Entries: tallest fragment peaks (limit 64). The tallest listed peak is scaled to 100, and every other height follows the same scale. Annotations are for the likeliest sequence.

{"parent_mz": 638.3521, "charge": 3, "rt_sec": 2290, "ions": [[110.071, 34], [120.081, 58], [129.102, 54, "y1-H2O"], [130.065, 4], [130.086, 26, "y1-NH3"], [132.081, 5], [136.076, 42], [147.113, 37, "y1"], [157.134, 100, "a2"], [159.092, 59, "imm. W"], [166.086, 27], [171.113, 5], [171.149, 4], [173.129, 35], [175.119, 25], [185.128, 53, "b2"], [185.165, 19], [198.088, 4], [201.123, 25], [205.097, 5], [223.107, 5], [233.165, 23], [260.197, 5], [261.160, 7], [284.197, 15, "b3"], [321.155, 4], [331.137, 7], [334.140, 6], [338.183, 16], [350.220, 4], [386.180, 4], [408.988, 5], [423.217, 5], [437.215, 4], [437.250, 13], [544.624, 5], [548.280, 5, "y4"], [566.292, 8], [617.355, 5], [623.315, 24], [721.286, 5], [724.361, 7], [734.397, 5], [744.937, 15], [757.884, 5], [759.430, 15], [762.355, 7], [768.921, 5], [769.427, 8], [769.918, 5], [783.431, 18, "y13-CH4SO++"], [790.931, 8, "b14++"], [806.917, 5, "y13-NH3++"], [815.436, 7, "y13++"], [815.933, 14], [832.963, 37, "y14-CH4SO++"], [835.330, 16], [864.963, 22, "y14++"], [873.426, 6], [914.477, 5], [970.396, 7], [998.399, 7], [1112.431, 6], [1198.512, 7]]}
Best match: ALVVEM(+15.99)SRPRPLNTWK, probability 90%
Modifications: oxidation on M6 | Calculated monoisotopic mass: 1912.0353 Da | Precursor error: -0.4 ppm | Matched intensity: 43% | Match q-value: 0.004 | Protein: RNA-binding protein 14 (RBM14, Q96PK6) | Organism: Homo sapiens | Observed mass: 1912.034 Da | Order taken from the database: A1-L2, V4-L12, N13-T14

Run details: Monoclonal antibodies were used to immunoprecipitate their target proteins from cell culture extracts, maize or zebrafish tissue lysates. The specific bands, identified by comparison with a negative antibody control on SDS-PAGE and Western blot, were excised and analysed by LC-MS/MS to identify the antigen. Sample details: material: SDS-PAGE gel band of immunoprecipitate; treatment: immunoprecipitation with monoclonal antibody; extract: antibody pull-down, in-gel digest. Protease: trypsin. Note that fragmentation was by HCD.